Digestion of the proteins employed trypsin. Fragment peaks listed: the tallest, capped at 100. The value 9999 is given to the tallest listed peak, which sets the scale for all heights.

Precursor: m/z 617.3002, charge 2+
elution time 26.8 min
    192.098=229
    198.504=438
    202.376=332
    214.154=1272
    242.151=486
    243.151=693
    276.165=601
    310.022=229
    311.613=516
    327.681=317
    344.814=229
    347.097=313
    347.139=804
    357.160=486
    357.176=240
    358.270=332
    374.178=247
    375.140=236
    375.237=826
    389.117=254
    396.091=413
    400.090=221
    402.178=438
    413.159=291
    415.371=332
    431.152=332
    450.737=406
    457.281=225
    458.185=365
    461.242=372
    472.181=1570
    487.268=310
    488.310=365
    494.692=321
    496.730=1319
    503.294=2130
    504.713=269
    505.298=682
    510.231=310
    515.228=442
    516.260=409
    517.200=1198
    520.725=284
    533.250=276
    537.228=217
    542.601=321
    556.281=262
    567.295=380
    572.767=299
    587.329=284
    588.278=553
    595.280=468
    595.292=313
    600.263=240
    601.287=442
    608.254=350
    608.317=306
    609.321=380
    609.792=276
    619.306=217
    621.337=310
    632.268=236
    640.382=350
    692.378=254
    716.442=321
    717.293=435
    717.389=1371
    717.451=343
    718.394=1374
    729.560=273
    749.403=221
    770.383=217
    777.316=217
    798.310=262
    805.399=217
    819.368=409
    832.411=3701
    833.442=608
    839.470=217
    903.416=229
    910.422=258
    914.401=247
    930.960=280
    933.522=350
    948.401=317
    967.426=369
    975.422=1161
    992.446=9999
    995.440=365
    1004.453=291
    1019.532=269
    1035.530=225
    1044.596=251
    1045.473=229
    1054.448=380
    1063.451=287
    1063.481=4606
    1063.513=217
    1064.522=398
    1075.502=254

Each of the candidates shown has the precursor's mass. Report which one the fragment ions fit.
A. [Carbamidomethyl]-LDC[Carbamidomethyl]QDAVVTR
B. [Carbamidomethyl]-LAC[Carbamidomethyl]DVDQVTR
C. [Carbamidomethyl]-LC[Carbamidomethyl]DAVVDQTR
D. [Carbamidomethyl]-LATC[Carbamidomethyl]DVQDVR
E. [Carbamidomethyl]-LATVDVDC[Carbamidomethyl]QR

B ([Carbamidomethyl]-LAC[Carbamidomethyl]DVDQVTR). Matches among the b and y ions: 3 for A, 11 for B, 4 for C, 4 for D and 4 for E.

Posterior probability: 0.85
Peak assignments: a2 214.154 | b2 242.151 | y2 276.165 | y3 375.237 | b3 402.178 | internal-DVDQ 458.185 | y8 2+ 496.730 | y4 503.294 | b4 517.200 | y5-NH3 601.287 | y6 717.389 | y7 832.411 | y8-NH3 975.422 | y8 992.446 | y9-H2O 1045.473 | y9 1063.481